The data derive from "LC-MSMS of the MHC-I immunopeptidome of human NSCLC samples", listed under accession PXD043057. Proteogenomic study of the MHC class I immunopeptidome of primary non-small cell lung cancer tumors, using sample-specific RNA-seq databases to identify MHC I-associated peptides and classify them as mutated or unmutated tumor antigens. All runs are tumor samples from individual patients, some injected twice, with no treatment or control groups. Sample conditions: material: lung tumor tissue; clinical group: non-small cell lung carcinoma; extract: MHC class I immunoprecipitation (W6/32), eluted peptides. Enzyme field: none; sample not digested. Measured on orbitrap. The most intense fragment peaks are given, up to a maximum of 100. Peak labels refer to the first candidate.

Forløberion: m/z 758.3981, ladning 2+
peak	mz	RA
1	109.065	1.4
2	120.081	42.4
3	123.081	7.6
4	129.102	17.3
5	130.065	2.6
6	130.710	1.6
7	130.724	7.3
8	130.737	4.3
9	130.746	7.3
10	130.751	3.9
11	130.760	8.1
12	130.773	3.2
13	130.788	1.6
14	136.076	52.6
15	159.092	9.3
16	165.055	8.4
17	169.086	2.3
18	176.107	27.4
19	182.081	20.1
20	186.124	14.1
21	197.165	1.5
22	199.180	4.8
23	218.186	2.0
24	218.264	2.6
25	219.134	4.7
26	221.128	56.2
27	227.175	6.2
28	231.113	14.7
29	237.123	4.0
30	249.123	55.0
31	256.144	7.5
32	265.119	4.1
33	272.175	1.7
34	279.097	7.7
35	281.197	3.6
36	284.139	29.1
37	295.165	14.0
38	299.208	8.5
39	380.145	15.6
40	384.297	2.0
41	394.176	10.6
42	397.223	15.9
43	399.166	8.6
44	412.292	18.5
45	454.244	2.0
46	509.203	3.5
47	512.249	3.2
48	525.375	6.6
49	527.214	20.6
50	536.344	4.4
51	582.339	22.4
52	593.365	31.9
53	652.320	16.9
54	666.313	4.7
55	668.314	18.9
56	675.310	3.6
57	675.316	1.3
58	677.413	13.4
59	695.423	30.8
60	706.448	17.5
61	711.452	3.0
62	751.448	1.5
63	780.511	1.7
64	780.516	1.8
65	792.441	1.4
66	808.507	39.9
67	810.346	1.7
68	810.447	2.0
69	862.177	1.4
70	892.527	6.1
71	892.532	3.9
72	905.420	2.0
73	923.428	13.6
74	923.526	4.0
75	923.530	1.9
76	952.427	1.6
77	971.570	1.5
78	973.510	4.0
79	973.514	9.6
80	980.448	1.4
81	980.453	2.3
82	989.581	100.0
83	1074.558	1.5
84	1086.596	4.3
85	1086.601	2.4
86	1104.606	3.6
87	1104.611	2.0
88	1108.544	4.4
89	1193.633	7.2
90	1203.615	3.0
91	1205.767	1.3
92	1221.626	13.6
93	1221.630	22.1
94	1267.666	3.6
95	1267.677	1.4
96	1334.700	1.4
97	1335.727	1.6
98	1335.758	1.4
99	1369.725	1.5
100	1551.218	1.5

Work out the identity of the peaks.
m/z 182.081: y1 +Y
m/z 295.165: y2 +L
m/z 536.344: y4 +KL
m/z 593.365: y5 +G
m/z 706.448: y6 +I
m/z 892.527: y7 +W
m/z 989.581: y8 +P
m/z 1104.611: y9 +D
m/z 1267.677: y10 +Y
m/z 249.123: b2 +FT
m/z 527.214: b4 +YD
m/z 810.346: b6 +PW
m/z 923.428: b7 +I
m/z 980.453: b8 +G
m/z 1108.544: b9 +K
m/z 1221.630: b10 +L
m/z 1086.596: y9-H2O
m/z 231.113: b2-H2O
m/z 394.176: b3-H2O
m/z 509.203: b4-H2O
m/z 905.420: b7-H2O
m/z 1203.615: b10-H2O
m/z 221.128: a2
m/z 1193.633: a10
m/z 186.124: GK internal
m/z 199.180: LL-CO internal
m/z 227.175: LL internal
m/z 237.123: TY-CO internal
m/z 256.144: PW-CO internal
m/z 265.119: TY internal
m/z 279.097: YD internal
m/z 284.139: PW internal
m/z 299.208: IGK internal
m/z 380.145: TYD internal
m/z 397.223: PWI internal
m/z 399.166: DPW internal
m/z 412.292: IGKL internal
m/z 454.244: PWIG internal
m/z 512.249: DPWI internal
m/z 582.339: PWIGK internal
m/z 695.423: PWIGKL internal
m/z 120.081: Imm-F
m/z 136.076: Imm-Y
m/z 159.092: Imm-W

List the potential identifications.
FTYDPWIGKLLY
Assignment confidence: 99%

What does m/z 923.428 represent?
m/z 923.428 = b7; the first 7 residues (FTYDPWI), charge 1+.

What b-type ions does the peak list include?
b2, b4, b6, b7, b8, b9 and b10.